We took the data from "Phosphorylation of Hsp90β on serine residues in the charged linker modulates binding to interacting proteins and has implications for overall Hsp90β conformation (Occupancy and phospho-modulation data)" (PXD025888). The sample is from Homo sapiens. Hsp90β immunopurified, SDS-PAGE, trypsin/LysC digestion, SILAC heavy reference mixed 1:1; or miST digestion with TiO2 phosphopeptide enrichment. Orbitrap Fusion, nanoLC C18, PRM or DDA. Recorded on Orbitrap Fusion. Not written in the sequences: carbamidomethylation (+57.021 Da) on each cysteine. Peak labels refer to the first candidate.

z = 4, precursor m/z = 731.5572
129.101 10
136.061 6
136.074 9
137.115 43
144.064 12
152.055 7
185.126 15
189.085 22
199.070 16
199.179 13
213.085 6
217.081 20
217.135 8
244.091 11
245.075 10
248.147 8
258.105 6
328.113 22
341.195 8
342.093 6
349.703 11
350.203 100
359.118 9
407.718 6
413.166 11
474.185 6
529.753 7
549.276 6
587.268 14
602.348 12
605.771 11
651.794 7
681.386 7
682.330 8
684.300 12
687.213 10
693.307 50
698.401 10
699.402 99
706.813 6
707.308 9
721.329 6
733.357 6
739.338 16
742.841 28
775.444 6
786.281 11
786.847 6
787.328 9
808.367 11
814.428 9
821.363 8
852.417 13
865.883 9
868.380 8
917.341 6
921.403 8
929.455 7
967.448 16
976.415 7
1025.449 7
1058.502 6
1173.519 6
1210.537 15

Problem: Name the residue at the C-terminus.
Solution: Arginine (R).

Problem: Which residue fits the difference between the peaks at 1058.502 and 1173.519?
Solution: The spacing comes out at 115.017. That corresponds to aspartate (D), residue mass 115.027.

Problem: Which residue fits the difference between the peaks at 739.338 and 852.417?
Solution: Between the peaks lies a gap of 113.079, matching leucine or isoleucine (L/I), for which the residue mass is 113.084.

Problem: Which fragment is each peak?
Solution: 185.13 is y1; 602.35 is y5; 699.40 is y6; 350.20 is y6²⁺; 814.43 is y7; 407.72 is y7²⁺; 929.46 is y8; 1058.50 is y9; 529.75 is y9²⁺; 1173.52 is y10; 587.27 is y10²⁺; 651.79 is y11²⁺; 217.08 is b2; 474.19 is b4; 739.34 is b6; 852.42 is b7; 967.45 is b8; 1210.54 is b10; 605.77 is b10²⁺; 681.39 is y6-H2O; 341.20 is y6-H2O²⁺; 693.31 is y12-H3PO4²⁺; 742.84 is y13-H3PO4²⁺; 808.37 is y14-H3PO4²⁺; 865.88 is y15-H3PO4²⁺; 199.07 is b2-H2O; 328.11 is b3-H2O; 721.33 is b6-H2O; 189.09 is a2; 213.09 is internal DP; 244.09 is internal DQ; 245.08 is internal ED; 258.11 is internal EQ; 359.12 is internal DQD

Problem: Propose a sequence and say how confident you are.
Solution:
1) DTEQK(+8.01)ELDQDMVT(+79.97)EDEDDPGSHK(+8.01)R(+10.01) | firm